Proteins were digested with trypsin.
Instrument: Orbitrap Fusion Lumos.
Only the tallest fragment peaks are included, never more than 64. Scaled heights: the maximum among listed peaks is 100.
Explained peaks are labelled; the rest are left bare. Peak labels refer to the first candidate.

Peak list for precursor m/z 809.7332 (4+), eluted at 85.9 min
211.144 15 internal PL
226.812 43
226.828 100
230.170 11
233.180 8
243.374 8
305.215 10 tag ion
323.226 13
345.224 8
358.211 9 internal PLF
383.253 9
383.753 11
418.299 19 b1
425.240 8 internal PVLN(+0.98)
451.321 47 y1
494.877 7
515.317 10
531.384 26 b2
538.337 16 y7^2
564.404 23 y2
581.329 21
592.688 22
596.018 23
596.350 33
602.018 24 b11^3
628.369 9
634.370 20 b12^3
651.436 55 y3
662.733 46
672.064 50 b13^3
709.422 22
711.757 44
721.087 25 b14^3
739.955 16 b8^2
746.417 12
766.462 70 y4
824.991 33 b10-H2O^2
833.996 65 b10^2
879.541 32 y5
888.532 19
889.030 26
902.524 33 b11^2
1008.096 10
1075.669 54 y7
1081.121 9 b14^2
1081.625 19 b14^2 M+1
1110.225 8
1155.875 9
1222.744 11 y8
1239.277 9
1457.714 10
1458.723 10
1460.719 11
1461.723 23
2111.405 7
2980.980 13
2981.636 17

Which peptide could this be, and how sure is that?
{"(+304.21)-LLEVDK(+304.21)ATTSHPLFPVLN(+0.98)SLK(+304.21)": "confident"}

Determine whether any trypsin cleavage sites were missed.
The count is 1, after K6.